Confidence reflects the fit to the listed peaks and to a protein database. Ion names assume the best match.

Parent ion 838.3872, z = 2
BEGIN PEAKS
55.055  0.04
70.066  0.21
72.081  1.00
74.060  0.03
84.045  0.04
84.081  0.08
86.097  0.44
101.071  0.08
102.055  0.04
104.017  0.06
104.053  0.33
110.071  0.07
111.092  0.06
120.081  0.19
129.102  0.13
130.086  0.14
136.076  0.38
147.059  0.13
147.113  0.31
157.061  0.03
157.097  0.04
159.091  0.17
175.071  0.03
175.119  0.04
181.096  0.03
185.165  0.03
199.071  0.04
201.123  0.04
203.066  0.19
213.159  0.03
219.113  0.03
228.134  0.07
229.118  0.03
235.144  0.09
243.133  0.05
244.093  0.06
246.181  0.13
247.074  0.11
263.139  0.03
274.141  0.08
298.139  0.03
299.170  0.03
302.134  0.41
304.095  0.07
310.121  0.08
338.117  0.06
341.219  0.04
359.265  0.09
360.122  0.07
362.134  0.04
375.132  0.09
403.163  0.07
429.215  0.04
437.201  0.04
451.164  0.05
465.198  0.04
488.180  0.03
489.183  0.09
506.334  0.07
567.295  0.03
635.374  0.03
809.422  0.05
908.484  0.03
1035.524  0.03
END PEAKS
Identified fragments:
  147.113 y1 +K
  246.181 y2 +V
  359.265 y3 +L
  506.334 y4 +F
  635.374 y5 +E
  809.422 y6 +C(pam)
  908.484 y7 +V
  203.066 b2 +SD
  302.134 b3 +V
  465.198 b4 +Y
  129.102 y1-H2O
  130.086 y1-NH3
  175.071 a2
  274.141 a3
  437.201 a4
  185.165 int LV-CO
  201.123 int EV-CO
  213.159 int LV
  229.118 int EV
  235.144 int VY-CO
  263.139 int VY
  304.095 int C(pam)E
  310.121 int YC(pam)-CO
  338.117 int YC(pam)
  403.163 int C(pam)EV
  451.164 int C(pam)EF
  72.081 V immonium
  84.045 E-H2O immonium
  84.081 K-NH3 immonium
  86.097 L/I immonium
  102.055 E immonium
  120.081 F immonium
  136.076 Y immonium
Candidate: SDVYC(pam)EVC(pam)EFLVK
Match probability: 99%
Calculated mass: 1674.7633 Da
Matched intensity: 67%
Bonds covered: 10 of 12
Protein match: Prosaposin (PSAP, P07602)
Position in protein: 311-323
Stretches of unproven order: S1-D2, C5-E6

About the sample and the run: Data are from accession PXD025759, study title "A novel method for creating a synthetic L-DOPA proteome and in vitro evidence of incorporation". The specimen is from Homo sapiens. Conditions of this sample: strain: SH-SY5Y; material: cell lysate tryptic digest (pooled, untreated cells); treatment: none (unconverted control digest); dose: none. Digestion enzyme: trypsin. Spectra from Q Exactive.